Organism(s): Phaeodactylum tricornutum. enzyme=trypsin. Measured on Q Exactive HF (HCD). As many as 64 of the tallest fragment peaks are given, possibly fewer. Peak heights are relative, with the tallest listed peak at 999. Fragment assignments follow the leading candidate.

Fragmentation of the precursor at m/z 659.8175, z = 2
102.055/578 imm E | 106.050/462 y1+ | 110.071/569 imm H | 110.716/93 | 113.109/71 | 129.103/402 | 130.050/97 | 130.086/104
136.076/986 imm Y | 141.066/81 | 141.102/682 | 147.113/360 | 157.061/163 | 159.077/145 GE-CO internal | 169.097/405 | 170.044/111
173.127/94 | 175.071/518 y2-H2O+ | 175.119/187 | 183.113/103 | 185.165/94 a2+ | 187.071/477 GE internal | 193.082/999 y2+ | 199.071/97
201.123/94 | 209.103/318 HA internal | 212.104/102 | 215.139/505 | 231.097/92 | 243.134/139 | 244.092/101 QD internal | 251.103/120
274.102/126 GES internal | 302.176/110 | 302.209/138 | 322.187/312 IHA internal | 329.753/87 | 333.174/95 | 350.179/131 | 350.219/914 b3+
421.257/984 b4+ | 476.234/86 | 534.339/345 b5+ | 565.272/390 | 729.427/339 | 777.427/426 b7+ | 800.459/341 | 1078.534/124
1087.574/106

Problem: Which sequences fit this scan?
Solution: VIHAIQDYGESS
Match confidence: 99%

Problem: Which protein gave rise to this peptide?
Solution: VOC domain-containing protein (PHATR_46728, B5Y3L3), residues 175 to 186.

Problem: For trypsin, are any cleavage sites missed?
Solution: Missed cleavages: none.

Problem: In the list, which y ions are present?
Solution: y1 and y2.

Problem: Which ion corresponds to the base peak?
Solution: It is y2+ at m/z 193.082: the last 2 residues (SS), charge 1+.